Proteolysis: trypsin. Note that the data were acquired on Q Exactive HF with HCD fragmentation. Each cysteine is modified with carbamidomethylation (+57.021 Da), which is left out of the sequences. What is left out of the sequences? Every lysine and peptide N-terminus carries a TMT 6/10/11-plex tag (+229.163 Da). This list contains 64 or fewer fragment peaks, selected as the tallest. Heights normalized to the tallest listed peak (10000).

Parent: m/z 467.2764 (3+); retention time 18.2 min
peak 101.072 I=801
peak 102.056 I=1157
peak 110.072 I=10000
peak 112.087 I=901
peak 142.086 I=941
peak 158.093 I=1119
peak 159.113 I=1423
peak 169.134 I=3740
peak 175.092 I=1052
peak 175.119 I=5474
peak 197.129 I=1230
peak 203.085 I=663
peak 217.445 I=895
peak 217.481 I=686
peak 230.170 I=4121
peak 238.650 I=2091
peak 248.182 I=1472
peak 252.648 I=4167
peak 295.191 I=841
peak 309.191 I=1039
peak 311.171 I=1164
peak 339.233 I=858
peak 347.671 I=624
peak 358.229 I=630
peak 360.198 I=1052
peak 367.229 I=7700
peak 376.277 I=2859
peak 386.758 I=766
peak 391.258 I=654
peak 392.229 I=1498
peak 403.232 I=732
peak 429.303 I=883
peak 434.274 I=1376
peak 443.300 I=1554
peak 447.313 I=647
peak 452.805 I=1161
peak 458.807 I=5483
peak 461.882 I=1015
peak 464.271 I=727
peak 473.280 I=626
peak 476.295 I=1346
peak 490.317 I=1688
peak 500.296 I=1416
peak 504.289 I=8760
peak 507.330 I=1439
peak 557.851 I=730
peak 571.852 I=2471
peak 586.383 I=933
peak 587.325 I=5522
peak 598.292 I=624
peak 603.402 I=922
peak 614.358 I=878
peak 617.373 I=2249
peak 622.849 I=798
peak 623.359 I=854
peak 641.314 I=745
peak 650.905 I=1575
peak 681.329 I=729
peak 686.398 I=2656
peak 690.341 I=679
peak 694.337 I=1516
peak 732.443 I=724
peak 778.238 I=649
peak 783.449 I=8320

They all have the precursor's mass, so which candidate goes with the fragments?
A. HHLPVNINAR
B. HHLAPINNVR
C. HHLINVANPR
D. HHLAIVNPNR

The answer is A, HHLPVNINAR.

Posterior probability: 0.99
Interpreted peaks: imm H = 110.072 | b2 = 504.289 | y7 = 783.449 | b1 = 367.229 | y5 = 587.325 | y1 = 175.119 | b2++ = 252.648 | tag ion = 230.170 | int(PV-CO) = 169.134 | y6 = 686.398 | b3 = 617.373 | y7++ = 392.229 | a2 = 476.295 | int(PV) = 197.129 | int(PVN) = 311.171 | y1-NH3 = 158.093 | y3 = 360.198 | b3++ = 309.191 | imm R-NH3 = 112.087 | a1 = 339.233 | b6++ = 464.271 | y4 = 473.280